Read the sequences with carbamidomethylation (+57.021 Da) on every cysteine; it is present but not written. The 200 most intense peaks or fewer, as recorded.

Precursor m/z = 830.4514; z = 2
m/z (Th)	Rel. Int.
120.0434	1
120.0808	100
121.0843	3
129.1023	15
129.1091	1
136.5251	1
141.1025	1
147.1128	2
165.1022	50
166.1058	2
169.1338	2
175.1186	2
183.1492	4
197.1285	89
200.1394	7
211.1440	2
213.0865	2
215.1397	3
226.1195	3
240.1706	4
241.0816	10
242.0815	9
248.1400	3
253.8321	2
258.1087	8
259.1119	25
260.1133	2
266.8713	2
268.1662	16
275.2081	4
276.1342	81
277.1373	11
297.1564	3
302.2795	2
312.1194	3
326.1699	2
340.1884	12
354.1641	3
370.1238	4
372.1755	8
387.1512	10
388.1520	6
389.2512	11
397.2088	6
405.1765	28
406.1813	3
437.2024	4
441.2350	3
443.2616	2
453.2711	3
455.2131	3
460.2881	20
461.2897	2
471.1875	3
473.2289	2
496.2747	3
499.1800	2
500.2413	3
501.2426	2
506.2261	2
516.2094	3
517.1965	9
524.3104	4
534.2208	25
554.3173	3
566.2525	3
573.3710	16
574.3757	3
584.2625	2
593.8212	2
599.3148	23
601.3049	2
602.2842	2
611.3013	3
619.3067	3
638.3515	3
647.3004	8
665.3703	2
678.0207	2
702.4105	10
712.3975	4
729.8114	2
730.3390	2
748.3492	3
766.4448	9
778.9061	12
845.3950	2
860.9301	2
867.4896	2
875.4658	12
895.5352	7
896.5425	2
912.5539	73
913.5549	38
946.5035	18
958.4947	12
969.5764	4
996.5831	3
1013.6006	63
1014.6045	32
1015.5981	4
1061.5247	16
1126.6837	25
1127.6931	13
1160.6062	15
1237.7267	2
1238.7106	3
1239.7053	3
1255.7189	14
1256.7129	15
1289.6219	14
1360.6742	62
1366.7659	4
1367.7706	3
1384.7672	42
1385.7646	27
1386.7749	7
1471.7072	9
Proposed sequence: FQEEITPIEIANKK, probability 99%
Molecular formula: C75H122N18O24
Monoisotopic mass: 1658.8879 Da
Intensity explained: 68%
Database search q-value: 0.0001
Residues the ladder does not order: F1-Q2
Fragment assignments:
120.08: F immonium
121.08: F immonium+i
129.10: y1-18
147.11: y1
183.15: int. PI-28
197.13: int. IT-18
211.14: int. PI
215.14: int. IT
248.14: a2
258.11: int. QE
275.21: y2
276.13: b2
277.14: b2+i
340.19: int. PIE
354.16: int. EEI-18
372.18: int. EEI
387.15: int. QEE
389.25: y3
405.18: b3
406.18: b3+i
441.24: int. EITP
443.26: y4-17
453.27: int. PIEI
460.29: y4
461.29: y4+i
506.23: a4
516.21: b4-18
517.20: b4-17
524.31: int. PIEIA
534.22: b4
573.37: y5
574.38: y5+i
619.31: a5
638.35: int. PIEIAN
647.30: b5
702.41: y6
730.34: b6-18
748.35: b6
845.40: b7
912.55: y8
913.55: y8+i
958.49: b8
996.58: y9-17
1013.60: y9
1014.60: y9+i
1126.68: y10
1127.69: y10+i
1237.73: y11-18
1238.71: y11-17
1239.71: y11-17+i
1255.72: y11
1256.71: y11+i
1366.77: y12-18
1367.77: y12-18+i
1384.77: y12
1385.76: y12+i
1386.77: y12+2i

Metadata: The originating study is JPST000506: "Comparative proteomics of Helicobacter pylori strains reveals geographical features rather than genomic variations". The protease used was trypsin.